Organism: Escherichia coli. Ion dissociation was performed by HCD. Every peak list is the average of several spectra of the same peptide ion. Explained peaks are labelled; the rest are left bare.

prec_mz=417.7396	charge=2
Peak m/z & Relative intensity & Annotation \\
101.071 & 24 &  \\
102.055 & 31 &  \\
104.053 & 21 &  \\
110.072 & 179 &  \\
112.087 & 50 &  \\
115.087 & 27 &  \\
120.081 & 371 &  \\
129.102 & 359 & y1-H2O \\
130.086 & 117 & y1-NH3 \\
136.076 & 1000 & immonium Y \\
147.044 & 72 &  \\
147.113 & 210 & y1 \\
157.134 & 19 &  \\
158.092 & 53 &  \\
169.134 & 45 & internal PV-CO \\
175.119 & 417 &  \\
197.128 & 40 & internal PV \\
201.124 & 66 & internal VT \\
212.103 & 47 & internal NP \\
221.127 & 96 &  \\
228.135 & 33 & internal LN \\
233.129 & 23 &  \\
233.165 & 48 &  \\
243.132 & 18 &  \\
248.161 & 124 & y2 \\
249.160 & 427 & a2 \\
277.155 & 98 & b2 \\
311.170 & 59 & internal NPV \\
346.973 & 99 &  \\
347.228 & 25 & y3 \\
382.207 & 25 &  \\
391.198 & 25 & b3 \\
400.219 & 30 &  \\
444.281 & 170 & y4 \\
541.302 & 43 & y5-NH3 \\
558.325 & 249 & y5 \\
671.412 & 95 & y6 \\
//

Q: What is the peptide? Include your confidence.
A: YLNPVTK (99%)

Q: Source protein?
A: Uncharacterized ferredoxin-like protein YdhX (ydhX, P77375), residues 140 to 146.